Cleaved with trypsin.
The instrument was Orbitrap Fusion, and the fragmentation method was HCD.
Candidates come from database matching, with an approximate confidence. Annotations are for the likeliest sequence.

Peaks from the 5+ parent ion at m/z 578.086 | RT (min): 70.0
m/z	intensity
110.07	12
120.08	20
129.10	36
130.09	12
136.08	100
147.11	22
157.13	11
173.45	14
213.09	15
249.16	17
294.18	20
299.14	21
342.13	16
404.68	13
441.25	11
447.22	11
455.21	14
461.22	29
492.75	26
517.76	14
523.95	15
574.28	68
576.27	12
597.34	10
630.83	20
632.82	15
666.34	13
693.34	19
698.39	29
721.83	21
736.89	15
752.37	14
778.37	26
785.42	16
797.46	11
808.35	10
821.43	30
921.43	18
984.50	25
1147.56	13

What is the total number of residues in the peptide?
Its length is 24 residues.

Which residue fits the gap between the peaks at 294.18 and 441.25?
Delta = 147.07; match: phenylalanine (F) (residue mass 147.07).

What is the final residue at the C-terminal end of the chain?
Lysine, K.

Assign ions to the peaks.
110.07	imm. H
120.08	imm. F
129.10	y1-H2O
130.09	y1-NH3
136.08	imm. Y
147.11	y1
213.09	PD internal
294.18	y2
342.13	PDE internal
441.25	y3
455.21	b4
461.22	b8++
492.75	y7++
517.76	b9++
574.28	y8++
630.83	y9++
632.82	b11-H2O++
666.34	y10++
693.34	y5
752.37	y12++
778.37	b14++
821.43	y6
921.43	b8
984.50	y7
1147.56	y8

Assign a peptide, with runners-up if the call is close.
1) LPDEIESHIFTTGDALYYKDHFFK | 99%

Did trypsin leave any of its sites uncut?
Yes, 1; the enzyme did not cut after K19.

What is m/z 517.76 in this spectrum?
The signal at m/z 517.76 is annotated b9++: the first 9 residues (LPDEIESHI), charge 2+.

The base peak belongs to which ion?
The m/z 136.08 peak is imm. Y, meaning the immonium ion of tyrosine.